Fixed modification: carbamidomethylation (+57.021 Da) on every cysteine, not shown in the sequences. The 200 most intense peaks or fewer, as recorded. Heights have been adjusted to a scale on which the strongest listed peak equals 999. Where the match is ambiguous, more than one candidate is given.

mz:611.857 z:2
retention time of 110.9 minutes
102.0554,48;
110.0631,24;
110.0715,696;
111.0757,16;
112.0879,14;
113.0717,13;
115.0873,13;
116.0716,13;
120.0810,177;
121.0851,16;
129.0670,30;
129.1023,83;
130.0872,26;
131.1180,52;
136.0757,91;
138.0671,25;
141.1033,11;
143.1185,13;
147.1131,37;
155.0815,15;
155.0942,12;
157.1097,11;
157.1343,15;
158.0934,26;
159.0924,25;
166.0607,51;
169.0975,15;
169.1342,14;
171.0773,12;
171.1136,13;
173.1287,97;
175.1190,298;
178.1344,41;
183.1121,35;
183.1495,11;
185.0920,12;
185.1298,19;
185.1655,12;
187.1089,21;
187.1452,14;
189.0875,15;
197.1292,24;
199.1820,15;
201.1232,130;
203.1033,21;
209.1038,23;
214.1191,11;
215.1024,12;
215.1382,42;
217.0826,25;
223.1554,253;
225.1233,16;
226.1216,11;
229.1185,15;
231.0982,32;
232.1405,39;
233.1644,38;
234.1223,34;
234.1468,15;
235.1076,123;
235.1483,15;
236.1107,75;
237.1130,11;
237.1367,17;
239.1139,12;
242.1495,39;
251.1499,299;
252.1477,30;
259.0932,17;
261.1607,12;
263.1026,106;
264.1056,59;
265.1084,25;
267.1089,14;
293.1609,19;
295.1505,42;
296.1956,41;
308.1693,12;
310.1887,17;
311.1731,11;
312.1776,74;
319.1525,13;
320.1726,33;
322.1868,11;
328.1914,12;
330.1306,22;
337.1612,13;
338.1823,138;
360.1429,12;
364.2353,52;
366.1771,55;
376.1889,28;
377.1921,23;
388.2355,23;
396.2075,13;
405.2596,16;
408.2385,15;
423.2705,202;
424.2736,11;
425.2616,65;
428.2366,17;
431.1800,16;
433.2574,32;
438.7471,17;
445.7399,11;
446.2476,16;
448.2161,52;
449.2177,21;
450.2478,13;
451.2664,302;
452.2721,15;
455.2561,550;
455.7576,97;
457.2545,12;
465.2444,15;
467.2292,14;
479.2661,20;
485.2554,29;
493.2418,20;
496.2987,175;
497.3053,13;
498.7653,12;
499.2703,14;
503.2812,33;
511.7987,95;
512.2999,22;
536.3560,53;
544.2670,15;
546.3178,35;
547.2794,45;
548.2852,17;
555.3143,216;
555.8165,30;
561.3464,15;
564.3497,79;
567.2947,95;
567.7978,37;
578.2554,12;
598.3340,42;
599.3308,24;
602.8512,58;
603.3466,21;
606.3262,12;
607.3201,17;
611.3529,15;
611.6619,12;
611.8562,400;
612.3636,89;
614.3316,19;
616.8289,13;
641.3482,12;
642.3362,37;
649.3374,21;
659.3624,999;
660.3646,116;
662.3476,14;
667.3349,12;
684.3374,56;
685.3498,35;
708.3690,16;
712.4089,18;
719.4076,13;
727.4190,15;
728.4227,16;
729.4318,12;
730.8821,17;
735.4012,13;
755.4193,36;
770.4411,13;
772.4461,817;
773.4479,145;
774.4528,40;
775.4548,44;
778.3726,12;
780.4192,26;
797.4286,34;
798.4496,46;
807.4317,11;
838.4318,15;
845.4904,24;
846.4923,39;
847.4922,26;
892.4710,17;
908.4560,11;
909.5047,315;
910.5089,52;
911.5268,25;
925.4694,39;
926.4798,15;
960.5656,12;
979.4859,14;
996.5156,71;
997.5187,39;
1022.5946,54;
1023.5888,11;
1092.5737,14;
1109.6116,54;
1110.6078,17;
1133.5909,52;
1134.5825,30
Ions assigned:
  175.12 y1 +R
  312.18 y2 +H
  425.26 y3 +L
  496.30 y4 +A
  659.36 y5 +Y
  772.45 y6 +I
  909.50 y7 +H
  455.26 y7++
  1022.59 y8 +L
  511.80 y8++
  1109.61 y9 +S
  555.31 y9++
  201.12 b2 +IS
  451.27 b4 +LH
  564.35 b5 +I
  727.42 b6 +Y
  798.45 b7 +A
  911.53 b8 +L
  157.11 y1-H2O
  158.09 y1-NH3
  295.15 y2-NH3
  408.24 y3-NH3
  642.34 y5-NH3
  755.42 y6-NH3
  892.47 y7-NH3
  503.28 y8-NH3++
  183.11 b2-H2O
  296.20 b3-H2O
  433.26 b4-H2O
  173.13 a2
  423.27 a4
  536.36 a5
  602.85 prec-H2O++
  611.86 prec++
  157.13 int AL-CO
  185.13 int AL
  223.16 int LH-CO
  235.11 int YA
  251.15 int LH
  320.17 int SLH-H2O
  322.19 int ALH
  338.18 int SLH
  364.24 int LHI
  110.07 immonium H
  112.09 immonium R-NH3
  136.08 immonium Y
  111.08 immonium H 13C
  424.27 a4 13C
  452.27 b4 13C
  455.76 y7++ 13C
  497.31 y4 13C
  512.30 y8++ 13C
  555.82 y9++ 13C
  612.36 prec++ 13C
  660.36 y5 13C
  773.45 y6 13C
  774.45 y6 13C2
  910.51 y7 13C
  1023.59 y8 13C
  1110.61 y9 13C
Top hit: ISLHIYALHR
Estimated probability: 99%
Theoretical neutral mass: 1221.6982 Da
Explained intensity: 69%
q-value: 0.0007
Protein: Cytochrome P450 4B1 (Cyp4b1, Q64462)
Protein positions: 405-414
Precursor neutral mass: 1221.699 Da

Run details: The analysed material came from Mus musculus. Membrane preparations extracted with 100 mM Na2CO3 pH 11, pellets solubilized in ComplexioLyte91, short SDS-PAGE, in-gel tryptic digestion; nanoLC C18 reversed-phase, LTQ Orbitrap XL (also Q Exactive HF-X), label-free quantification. Enzyme: trypsin.